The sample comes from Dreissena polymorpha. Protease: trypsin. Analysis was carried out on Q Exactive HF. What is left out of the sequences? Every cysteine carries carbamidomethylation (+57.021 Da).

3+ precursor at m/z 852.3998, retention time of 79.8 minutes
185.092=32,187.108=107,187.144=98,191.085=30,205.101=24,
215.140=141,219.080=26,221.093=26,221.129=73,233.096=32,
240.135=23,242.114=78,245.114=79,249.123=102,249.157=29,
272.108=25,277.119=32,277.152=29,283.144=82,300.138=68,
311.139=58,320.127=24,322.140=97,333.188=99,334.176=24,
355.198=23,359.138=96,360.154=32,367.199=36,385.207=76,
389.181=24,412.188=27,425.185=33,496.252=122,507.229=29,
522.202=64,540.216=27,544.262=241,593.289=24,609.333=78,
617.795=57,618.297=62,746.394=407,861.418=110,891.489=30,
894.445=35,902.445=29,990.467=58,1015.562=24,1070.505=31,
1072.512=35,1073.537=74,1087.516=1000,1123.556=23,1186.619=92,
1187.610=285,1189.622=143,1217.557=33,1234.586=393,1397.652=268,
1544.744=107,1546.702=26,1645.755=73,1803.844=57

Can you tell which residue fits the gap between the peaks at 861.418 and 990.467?
A gap of 129.049 fits glutamate (E), residue mass 129.043.

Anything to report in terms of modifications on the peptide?
Modifications to report: none.

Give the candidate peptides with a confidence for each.
VSMTGYLGTTFYFPEDHLYGTR (almost certain, 99%)

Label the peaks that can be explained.
b2	187.108
int(SM-CO)	191.085
int(MT-CO)	205.101
int(SM)	219.080
int(GY)	221.093
int(TF-CO)	221.129
int(MT)	233.096
int(TF)	249.123
int(YL-CO)	249.157
int(YL)	277.152
int(FY-CO)	283.144
b3-H2O	300.138
int(FY)	311.139
int(SMT)	320.127
int(TGY)	322.140
y3	333.188
int(GYL)	334.176
int(TFY)	412.188
y4	496.252
y9++	544.262
y5	609.333
y10++	617.795
y10++ isotope	618.297
y6	746.394
y7	861.418
y8	990.467
y9	1087.516
y10-NH3	1217.557
y10	1234.586
y11	1397.652
y13	1645.755
y15	1803.844

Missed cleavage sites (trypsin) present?
No missed cleavages.